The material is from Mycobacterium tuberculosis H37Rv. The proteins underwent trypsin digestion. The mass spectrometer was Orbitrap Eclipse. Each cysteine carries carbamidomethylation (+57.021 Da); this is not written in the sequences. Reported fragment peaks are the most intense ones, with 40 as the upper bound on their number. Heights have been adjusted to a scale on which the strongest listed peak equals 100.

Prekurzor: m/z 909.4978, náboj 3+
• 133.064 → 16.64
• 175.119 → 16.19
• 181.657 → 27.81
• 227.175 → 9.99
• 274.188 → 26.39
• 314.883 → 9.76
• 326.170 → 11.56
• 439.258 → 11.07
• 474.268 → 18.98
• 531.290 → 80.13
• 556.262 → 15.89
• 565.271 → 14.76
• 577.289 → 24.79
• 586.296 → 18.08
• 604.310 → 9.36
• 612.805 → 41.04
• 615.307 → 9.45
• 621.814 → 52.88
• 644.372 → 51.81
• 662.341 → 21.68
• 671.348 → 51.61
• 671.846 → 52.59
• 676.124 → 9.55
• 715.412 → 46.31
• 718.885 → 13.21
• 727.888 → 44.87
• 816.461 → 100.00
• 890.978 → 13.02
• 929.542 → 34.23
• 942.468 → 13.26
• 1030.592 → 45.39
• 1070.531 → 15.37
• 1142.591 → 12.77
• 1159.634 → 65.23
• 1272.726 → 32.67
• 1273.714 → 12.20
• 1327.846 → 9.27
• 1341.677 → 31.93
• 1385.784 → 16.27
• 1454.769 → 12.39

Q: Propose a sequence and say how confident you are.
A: {"ISGSLHM[Oxidation]TVQTAVLIETLTALGAEVR": "confident, 99%"}

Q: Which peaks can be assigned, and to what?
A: y1 at 175.119, internal LI at 227.175, y2 at 274.188, y4 at 474.268, y5 at 531.290, b11-18(2+) at 577.289, b11(2+) at 586.296, b12-18(2+) at 612.805, b12(2+) at 621.814, y6 at 644.372, b13-18(2+) at 662.341, b13(2+) at 671.348, b13(2+) iso1 at 671.846, y7 at 715.412, b14-18(2+) at 718.885, b14(2+) at 727.888, y8 at 816.461, y9 at 929.542, b9 at 942.468, y10 at 1030.592, b10 at 1070.531, y11 at 1159.634, y12 at 1272.726, b13 at 1341.677, b14 at 1454.769

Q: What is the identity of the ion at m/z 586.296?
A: m/z 586.296 is due to b11(2+), that is, the first 11 residues (ISGSLHMTVQT), charge 2+.

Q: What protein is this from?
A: Adenosylhomocysteinase (ahcY, P9WGV3), residues 64 to 89.

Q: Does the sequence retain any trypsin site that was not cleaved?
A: None present.

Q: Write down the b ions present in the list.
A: b9, b10, b11, b12, b13 and b14.